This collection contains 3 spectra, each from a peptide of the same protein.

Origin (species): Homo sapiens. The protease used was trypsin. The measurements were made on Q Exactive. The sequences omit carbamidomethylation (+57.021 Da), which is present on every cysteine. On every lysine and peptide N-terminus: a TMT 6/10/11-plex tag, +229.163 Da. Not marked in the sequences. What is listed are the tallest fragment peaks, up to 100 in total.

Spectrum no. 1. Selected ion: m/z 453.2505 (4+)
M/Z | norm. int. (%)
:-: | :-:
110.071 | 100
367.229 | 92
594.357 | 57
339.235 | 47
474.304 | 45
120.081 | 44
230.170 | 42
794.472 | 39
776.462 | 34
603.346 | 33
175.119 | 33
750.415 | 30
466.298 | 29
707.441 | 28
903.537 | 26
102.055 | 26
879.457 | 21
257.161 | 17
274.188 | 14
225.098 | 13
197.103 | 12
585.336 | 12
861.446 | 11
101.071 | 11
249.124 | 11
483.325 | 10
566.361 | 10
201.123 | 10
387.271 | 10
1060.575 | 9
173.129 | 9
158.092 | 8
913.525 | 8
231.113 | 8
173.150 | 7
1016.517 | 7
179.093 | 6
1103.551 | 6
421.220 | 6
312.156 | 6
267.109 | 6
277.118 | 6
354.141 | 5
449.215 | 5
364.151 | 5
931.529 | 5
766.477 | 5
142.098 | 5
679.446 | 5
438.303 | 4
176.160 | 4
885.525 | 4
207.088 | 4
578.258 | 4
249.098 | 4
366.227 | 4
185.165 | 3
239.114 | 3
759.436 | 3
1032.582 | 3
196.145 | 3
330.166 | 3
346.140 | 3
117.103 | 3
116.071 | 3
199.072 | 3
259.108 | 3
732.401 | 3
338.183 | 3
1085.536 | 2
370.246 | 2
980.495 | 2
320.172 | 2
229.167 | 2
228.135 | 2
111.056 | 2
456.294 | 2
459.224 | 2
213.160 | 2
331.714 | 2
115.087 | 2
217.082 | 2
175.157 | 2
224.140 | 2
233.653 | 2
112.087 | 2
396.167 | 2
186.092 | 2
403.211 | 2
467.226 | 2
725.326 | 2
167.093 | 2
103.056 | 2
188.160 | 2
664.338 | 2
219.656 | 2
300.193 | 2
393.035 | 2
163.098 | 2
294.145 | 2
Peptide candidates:
#1 HVQLSHEFESLVR - 0.99
Fragment annotation:
101.071	imm. Q
102.055	imm. E
110.071	imm. H
112.087	imm. R-NH3
120.081	imm. F
158.092	y1-NH3
173.129	int. LS-CO
175.119	y1
185.165	int. LV-CO
197.103	int. SH-CO
199.072	int. ES-H2O
201.123	int. LS
207.088	int. SH-H2O
213.160	int. LV
217.082	int. ES
225.098	int. SH
228.135	int. VQ
230.170	cleaved tag
233.653	b2++
239.114	int. HE-CO
249.098	int. HE-H2O
249.124	int. EF-CO
257.161	y2-NH3
259.108	int. EF-H2O
267.109	int. HE
274.188	y2
277.118	int. EF
300.193	int. SLV
312.156	int. ESL-H2O
320.172	int. LSH-H2O
330.166	int. ESL
338.183	int. LSH
339.235	a1
346.140	int. FES-H2O
354.141	int. SHE
364.151	int. FES
367.229	b1
370.246	y3-NH3
387.271	y3
438.303	a2
456.294	y4-H2O
466.298	b2
467.226	int. LSHE
474.304	y4
566.361	a3
585.336	y5-H2O
594.357	b3
603.346	y5
664.338	y11-NH3++
679.446	a4
707.441	b4
732.401	y6-H2O
750.415	y6
766.477	a5
776.462	b5-H2O
794.472	b5
861.446	y7-H2O
879.457	y7
903.537	a6
913.525	b6-H2O
931.529	b6
1016.517	y8
1032.582	a7
1060.575	b7
1085.536	y9-H2O
1103.551	y9

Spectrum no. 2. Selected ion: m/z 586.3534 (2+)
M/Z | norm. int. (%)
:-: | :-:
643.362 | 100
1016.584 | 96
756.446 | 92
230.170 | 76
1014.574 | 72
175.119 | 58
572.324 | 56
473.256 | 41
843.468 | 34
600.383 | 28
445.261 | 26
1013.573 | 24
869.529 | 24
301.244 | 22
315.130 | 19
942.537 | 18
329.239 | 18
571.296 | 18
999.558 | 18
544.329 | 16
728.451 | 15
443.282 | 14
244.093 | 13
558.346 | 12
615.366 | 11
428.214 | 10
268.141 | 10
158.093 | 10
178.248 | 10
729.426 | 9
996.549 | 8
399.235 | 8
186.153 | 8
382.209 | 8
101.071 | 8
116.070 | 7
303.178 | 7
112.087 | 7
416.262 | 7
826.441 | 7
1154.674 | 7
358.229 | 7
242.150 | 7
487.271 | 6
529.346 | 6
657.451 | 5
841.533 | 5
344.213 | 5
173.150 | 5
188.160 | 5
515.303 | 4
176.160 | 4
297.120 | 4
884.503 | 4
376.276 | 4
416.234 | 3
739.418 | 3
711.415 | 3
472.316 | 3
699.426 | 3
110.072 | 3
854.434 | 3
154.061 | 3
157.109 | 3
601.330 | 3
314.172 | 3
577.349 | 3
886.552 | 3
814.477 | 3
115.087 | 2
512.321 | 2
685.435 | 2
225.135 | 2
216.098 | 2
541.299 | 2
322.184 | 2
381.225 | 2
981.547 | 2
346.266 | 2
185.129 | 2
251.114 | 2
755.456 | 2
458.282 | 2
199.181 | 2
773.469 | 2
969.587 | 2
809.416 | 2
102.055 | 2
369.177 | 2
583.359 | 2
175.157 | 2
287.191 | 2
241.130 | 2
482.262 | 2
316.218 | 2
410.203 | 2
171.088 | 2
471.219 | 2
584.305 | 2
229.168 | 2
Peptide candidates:
#1 VNEALLQR - 0.99
Fragment annotation:
101.071	imm. Q
102.055	imm. E
112.087	imm. R-NH3
157.109	y1-H2O
158.093	y1-NH3
175.119	y1
185.129	int. AL
216.098	int. NE-CO
230.170	cleaved tag
242.150	int. LQ
244.093	int. NE
297.120	int. NEA-H2O
301.244	a1
303.178	y2
314.172	int. EAL
315.130	int. NEA
329.239	b1
399.235	y3-NH3
416.262	y3
428.214	int. NEAL
443.282	b2
512.321	y4-NH3
529.346	y4
544.329	a3
572.324	b3
577.349	precursor-H2O++
583.359	y5-NH3
600.383	y5
615.366	a4
643.362	b4
711.415	y6-H2O
728.451	a5
729.426	y6
739.418	b5-NH3
756.446	b5
826.441	y7-NH3
841.533	a6
843.468	y7
869.529	b6

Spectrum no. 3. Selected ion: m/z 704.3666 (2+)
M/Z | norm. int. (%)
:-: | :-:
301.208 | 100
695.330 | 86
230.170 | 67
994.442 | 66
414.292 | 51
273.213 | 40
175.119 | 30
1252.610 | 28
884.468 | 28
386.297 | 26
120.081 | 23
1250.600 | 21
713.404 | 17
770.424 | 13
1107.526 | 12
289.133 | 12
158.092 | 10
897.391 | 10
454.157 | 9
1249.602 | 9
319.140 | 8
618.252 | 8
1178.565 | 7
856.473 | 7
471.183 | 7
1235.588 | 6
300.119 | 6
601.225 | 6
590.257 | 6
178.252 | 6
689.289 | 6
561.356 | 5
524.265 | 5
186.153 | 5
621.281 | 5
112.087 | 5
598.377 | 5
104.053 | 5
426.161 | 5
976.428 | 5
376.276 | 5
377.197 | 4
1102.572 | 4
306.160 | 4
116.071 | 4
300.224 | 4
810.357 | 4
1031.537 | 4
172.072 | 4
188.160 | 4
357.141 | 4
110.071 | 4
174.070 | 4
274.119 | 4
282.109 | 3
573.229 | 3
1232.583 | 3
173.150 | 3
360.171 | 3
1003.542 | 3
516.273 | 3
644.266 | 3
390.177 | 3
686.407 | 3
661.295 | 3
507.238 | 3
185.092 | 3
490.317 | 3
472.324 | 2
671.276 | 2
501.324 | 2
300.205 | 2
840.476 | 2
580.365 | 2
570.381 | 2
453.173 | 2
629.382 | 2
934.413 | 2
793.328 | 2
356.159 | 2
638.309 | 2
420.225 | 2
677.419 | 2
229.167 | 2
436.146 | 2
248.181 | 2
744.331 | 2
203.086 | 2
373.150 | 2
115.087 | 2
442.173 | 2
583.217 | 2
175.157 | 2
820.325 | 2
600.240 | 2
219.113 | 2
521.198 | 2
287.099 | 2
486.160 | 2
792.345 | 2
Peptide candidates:
#1 AIPSDGNFAMR - 0.99
Fragment annotation:
104.053	imm. M
112.087	imm. R-NH3
120.081	imm. F
158.092	y1-NH3
172.072	int. GN
175.119	y1
185.092	int. PS
203.086	int. AM
219.113	int. FA
230.170	cleaved tag
273.213	a1
282.109	int. PSD-H2O
287.099	int. DGN
289.133	y2-NH3
300.119	int. PSD
301.208	b1
306.160	y2
319.140	int. GNF
357.141	int. PSDG
360.171	y3-NH3
377.197	y3
386.297	a2
390.177	int. GNFA
414.292	b2
471.183	int. PSDGN
507.238	y4-NH3
524.265	y4
570.381	a4
580.365	b4-H2O
598.377	b4
618.252	int. PSDGNF
621.281	y5-NH3
638.309	y5
695.330	y6
713.404	b5
770.424	b6
792.345	y7-H2O
793.328	y7-NH3
810.357	y7
856.473	a7
884.468	b7
897.391	y8
976.428	y9-H2O
994.442	y9
1003.542	a8
1031.537	b8
1102.572	b9
1107.526	y10

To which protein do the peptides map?
Aromatic-L-amino-acid decarboxylase (DDC, P20711).

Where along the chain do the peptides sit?
AIPSDGNFAMR (208-218), HVQLSHEFESLVR (381-393), VNEALLQR (419-426).

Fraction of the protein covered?
32/480 residues (7%).